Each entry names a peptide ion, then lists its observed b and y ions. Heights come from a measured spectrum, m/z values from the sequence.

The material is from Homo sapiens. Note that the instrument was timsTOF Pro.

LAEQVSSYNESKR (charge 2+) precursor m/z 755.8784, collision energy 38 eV
314.171|100 "b3"
390.246|64 "y3"
442.230|17 "b4"
519.289|35 "y4"
541.298|9 "b5"
628.330|10 "b6"
633.331|69 "y5"
796.395|10 "y6"
883.427|21 "y7"
970.459|45 "y8"
1069.527|38 "y9"

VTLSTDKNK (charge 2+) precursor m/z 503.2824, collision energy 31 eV
389.251|31 "y3"
504.278|85 "y4"
605.325|77 "y5"
692.357|100 "y6"
805.441|66 "y7"
906.489|14 "y8"

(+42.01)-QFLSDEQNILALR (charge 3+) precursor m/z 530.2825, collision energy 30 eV
288.203|44 "y2"
359.240|72 "y3"
472.324|100 "y4"
762.330|46 "b6"
1158.611|41 "y10"

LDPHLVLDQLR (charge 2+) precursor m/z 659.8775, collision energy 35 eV
229.118|13 "b2"
288.203|21 "y2"
326.171|12 "b3"
416.262|62 "y3"
463.230|34 "b4"
531.289|31 "y4"
576.314|26 "b5"
644.373|95 "y5"
675.382|42 "b6"
743.441|89 "y6"
788.466|18 "b7"
856.525|100 "y7"
903.493|10 "b8"
993.584|24 "y8"
1031.552|12 "b9"
1090.637|27 "y9"

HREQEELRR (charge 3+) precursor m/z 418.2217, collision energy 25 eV
222.656|66 "y3++"
276.138|46 "b4++"
287.177|100 "y4++"
294.167|37 "b2"
340.659|81 "b5++"
405.180|46 "b6++"
415.728|57 "y6++"
423.210|45 "b3"
444.304|16 "y3"
480.249|87 "y7++"
539.773|22 "b8++"
551.268|38 "b4"
558.299|39 "y8++"
573.347|30 "y4"
680.311|40 "b5"
702.389|19 "y5"
809.354|42 "b6"
830.448|35 "y6"
959.490|8 "y7"

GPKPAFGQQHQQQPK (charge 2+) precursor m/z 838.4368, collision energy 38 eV
283.176|59 "b3"
372.224|100 "y3"
598.335|20 "b6"
628.341|66 "y5"
765.400|52 "y6"
783.415|52 "b8"
893.459|23 "y7"
911.473|38 "b9"
1048.532|39 "b10"
1078.539|41 "y9"
1176.591|43 "b11"
1225.607|91 "y10"
1393.697|18 "y12"

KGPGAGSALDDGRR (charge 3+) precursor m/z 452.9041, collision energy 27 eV
252.138|24 "y4++"
388.242|21 "y3"
401.712|40 "y7++"
445.228|68 "y8++"
468.257|32 "b6"
473.739|66 "y9++"
503.268|10 "y4"
509.257|58 "y10++"
537.768|100 "y11++"
555.289|42 "b7"
586.294|52 "y12++"
591.797|40 "b13++"
614.805|83 "y13++"
626.326|25 "b8"
731.379|25 "y6"
854.437|24 "b10"